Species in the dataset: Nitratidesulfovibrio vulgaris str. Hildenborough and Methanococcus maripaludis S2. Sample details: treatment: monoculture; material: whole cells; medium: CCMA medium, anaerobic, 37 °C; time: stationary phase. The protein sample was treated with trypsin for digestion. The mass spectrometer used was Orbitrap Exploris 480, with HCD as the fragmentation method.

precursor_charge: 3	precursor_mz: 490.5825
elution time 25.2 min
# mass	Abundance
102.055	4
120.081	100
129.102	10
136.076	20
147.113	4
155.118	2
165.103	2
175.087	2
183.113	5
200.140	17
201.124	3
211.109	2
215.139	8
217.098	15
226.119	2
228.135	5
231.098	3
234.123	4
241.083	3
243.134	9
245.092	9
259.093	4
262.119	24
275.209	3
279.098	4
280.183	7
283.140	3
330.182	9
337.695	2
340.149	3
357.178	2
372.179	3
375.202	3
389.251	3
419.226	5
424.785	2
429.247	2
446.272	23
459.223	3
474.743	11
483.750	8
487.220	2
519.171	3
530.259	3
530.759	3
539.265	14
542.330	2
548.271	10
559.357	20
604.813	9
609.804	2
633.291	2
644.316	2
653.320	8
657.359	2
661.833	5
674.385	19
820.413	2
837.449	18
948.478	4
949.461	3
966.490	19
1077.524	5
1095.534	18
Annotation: 147.11 -> y1, 275.21 -> y2, 389.25 -> y3, 446.27 -> y4, 559.36 -> y5, 280.18 -> y5(2+), 674.39 -> y6, 337.70 -> y6(2+), 837.45 -> y7, 419.23 -> y7(2+), 966.49 -> y8, 483.75 -> y8(2+), 1095.53 -> y9, 548.27 -> y9(2+), 604.81 -> y10(2+), 661.83 -> y11(2+), 262.12 -> b2, 375.20 -> b3, 633.29 -> b5, 129.10 -> y1-H2O, 429.25 -> y4-NH3, 542.33 -> y5-NH3, 657.36 -> y6-NH3, 948.48 -> y8-H2O, 949.46 -> y8-NH3, 474.74 -> y8-H2O(2+), 1077.52 -> y9-H2O, 539.27 -> y9-H2O(2+), 245.09 -> b2-NH3, 487.22 -> b4-NH3, 234.12 -> a2, 200.14 -> internal-NI-CO, 215.14 -> internal-IE-CO, 228.14 -> internal-NI, 231.10 -> internal-EE-CO, 241.08 -> internal-EE-H2O, 243.13 -> internal-IE, 259.09 -> internal-EE, 279.10 -> internal-YD, 357.18 -> internal-NIE, 372.18 -> internal-IEE, 102.06 -> E immonium, 120.08 -> F immonium, 136.08 -> Y immonium
Candidate sequences:
1. FNIEEYDLGNKK 99%
Modified residues: none; Elemental formula: C66H100N16O22; Theoretical neutral mass: 1468.7198 Da; Intensity explained: 86%; Cleavages seen: 11 of 11; Species: Methanococcus maripaludis; Observed mass: 1468.726 Da; Stretches of unproven order: none